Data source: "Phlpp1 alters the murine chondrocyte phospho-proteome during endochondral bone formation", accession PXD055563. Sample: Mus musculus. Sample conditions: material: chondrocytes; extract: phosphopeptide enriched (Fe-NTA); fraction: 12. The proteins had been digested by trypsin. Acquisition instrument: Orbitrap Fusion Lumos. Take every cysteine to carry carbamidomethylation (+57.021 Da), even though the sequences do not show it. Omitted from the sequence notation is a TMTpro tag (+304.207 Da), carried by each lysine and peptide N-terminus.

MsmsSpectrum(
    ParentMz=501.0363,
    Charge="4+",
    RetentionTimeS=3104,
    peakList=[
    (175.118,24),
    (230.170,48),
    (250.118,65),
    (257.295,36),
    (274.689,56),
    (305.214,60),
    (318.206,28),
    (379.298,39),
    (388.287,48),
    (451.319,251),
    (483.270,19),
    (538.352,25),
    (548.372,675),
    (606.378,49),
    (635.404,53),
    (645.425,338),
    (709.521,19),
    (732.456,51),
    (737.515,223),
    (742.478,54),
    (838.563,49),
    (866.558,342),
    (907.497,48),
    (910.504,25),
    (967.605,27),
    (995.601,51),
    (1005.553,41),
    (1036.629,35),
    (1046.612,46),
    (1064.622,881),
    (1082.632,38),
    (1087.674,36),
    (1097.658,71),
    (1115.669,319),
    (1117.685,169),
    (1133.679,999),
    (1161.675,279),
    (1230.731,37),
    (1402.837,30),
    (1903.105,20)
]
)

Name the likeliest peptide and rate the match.
KEES(+79.97)PPPPK - very strong, 99%

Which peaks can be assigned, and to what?
| m/z | ion |
|---|---|
| 1064.622 | b4-H3PO4+ |
| 548.372 | y2+ |
| 866.558 | b2+ |
| 645.425 | y3+ |
| 1161.675 | b5-H3PO4+ |
| 451.319 | y1+ |
| 737.515 | b1+ |
| 305.214 | intact tag |
| 274.689 | y2++ |
| 742.478 | y4+ |
| 995.601 | b3+ |
| 838.563 | a2+ |
| 967.605 | a3+ |
| 709.521 | a1+ |

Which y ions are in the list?
y1, y2, y3 and y4.